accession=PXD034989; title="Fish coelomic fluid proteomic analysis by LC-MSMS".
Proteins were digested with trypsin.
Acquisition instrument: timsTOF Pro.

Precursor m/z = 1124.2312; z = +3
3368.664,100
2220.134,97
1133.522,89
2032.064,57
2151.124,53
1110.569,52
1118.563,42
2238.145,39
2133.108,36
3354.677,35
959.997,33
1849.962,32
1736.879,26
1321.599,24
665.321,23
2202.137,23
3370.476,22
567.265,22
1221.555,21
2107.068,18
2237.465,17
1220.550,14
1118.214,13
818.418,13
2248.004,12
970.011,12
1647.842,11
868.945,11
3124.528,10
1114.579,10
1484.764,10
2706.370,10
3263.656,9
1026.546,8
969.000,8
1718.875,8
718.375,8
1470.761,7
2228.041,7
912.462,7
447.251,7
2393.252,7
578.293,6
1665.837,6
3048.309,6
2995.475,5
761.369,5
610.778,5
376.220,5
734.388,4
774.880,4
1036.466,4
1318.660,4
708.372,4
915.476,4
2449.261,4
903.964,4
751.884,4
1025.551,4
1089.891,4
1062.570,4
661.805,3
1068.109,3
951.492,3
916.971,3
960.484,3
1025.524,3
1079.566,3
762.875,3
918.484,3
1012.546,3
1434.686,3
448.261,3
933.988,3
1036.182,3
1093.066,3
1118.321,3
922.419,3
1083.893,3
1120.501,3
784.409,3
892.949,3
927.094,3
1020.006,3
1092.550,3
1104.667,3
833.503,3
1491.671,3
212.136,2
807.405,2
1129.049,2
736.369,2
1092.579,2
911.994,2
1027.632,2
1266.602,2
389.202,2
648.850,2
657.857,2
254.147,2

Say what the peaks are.
376.220 (y3) | 389.202 (SITS internal) | 447.251 (y4) | 567.265 (y12(2+)) | 578.293 (y5) | 610.778 (y13(2+)) | 648.850 (b12-H2O(2+)) | 657.857 (b12(2+)) | 665.321 (y6) | 708.372 (b13(2+)) | 736.369 (y7) | 751.884 (b14(2+)) | 761.369 (y16(2+)) | 807.405 (y8) | 868.945 (b16(2+)) | 916.971 (b17-NH3(2+)) | 922.419 (y9) | 959.997 (b18-H2O(2+)) | 960.484 (b18-NH3(2+)) | 969.000 (b18(2+)) | 1020.006 (y21-H2O(2+)) | 1025.551 (b19(2+)) | 1036.466 (y11) | 1110.569 (b21-H2O(2+)) | 1114.579 (b10) | 1118.214 (precursor-H2O(3+)) | 1118.563 (precursor-NH3(3+)) | 1129.049 (y23(2+)) | 1133.522 (y12) | 1220.550 (y13) | 1321.599 (y14) | 1434.686 (y15) | 1484.764 (b14-H2O) | 1647.842 (b15-H2O) | 1665.837 (b15) | 1718.875 (b16-H2O) | 1736.879 (b16) | 1849.962 (b17) | 2032.064 (b19-H2O) | 2133.108 (b20-H2O) | 2151.124 (b20) | 2220.134 (b21-H2O) | 2238.145 (b21) | 2449.261 (b24) | 2706.370 (b27) | 2995.475 (b30)

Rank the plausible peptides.
VDSLERPFAVSITSYALSLTSPGGDAASMAQTK, firm

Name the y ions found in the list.
y3, y4, y5, y6, y7, y8, y9, y11, y12, y13, y14, y15, y16 and y23.

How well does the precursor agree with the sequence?
m/z (calc) = 1124.2327; error = -1.3 ppm.

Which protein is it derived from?
Complement C4-B (LOC106581002, A0A1S3NRS7, Salmo salar), residues 1168 to 1200.